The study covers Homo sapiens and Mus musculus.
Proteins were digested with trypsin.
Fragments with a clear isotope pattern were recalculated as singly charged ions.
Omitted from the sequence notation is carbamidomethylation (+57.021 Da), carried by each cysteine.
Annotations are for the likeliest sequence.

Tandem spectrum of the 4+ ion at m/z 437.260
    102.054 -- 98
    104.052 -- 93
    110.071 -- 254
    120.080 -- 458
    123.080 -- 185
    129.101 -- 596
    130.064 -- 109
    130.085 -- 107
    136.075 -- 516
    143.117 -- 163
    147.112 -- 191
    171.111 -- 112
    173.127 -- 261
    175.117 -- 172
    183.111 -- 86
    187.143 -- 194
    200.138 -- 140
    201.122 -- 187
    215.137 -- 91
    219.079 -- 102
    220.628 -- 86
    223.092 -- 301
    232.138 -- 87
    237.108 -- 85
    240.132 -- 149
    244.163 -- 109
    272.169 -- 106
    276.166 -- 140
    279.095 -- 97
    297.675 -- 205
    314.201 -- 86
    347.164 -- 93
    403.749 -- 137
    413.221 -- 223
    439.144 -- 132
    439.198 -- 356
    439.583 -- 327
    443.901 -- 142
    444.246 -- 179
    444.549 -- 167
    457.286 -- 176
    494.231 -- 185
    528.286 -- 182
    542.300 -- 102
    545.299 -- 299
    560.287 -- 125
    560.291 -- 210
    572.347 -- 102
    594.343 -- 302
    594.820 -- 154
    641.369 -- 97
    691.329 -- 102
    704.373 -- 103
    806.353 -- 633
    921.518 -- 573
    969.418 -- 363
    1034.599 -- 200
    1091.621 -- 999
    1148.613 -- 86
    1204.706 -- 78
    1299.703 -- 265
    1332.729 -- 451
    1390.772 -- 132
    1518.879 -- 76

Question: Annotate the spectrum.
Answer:
mz,ion
1091.621,y10+
921.518,y8+
594.343,y5+
110.071,immonium H
297.675,y5++
1034.599,y9+
457.286,y4+
175.117,y1+
200.138,a2+
403.749,y7++
1390.772,y12+
272.169,y2+
542.300,b4+
1204.706,y11+
1518.879,y13+

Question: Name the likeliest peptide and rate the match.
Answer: NLKWIGLDLVHGKPR - 99%